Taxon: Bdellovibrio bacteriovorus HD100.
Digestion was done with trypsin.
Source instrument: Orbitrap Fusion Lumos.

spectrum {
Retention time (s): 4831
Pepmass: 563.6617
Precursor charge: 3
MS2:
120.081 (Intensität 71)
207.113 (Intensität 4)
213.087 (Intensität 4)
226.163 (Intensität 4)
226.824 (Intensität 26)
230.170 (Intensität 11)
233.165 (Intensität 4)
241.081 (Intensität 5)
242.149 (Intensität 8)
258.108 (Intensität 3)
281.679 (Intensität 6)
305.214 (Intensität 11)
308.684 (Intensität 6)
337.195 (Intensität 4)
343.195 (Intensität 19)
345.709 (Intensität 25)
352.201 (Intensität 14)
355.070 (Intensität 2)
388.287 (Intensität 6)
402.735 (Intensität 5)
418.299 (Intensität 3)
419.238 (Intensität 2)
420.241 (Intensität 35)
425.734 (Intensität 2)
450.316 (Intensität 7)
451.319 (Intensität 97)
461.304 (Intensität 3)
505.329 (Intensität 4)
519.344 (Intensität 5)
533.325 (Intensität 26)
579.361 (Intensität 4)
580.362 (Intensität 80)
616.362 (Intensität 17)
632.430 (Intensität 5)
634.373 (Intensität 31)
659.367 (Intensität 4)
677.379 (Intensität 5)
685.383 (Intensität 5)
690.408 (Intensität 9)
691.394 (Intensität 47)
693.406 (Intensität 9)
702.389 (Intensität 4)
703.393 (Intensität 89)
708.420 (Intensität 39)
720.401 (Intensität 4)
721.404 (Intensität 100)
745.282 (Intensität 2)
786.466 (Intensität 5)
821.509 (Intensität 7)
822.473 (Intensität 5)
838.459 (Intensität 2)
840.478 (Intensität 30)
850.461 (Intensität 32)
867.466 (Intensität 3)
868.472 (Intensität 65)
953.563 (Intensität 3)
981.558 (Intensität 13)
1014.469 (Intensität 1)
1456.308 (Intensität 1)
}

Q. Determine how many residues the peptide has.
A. Residues: 9.

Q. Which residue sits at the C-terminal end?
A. Lysine, symbol K.

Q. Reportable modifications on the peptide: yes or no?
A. Yes, the peptide carries a TMTpro tag on the N-terminus and a TMTpro tag on K9.

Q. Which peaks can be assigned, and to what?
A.
451.319  y(1)
226.163  y(1)(2+)
580.362  y(2)
708.420  y(3)
821.509  y(4)
420.241  b(1)
533.325  b(2)
634.373  b(3)
721.404  b(4)
868.472  b(5)
981.558  b(6)
281.679  y(2)-H2O(2+)
690.408  y(3)-H2O
691.394  y(3)-NH3
345.709  y(3)-H2O(2+)
616.362  b(3)-H2O
703.393  b(4)-H2O
850.461  b(5)-H2O
505.329  a(2)
693.406  a(4)
840.478  a(5)
953.563  a(6)
242.149  internal LQ
258.108  internal QE
120.081  imm(F)
305.214  tag ion

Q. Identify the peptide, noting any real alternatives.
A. {"(tmtpro)-DLTSFLQEK(tmtpro)": 0.99}

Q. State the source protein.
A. Outer membrane lipoprotein Blc (blc, Q6MH35), residues 156 to 164.

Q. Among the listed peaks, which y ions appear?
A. y1, y2, y3 and y4.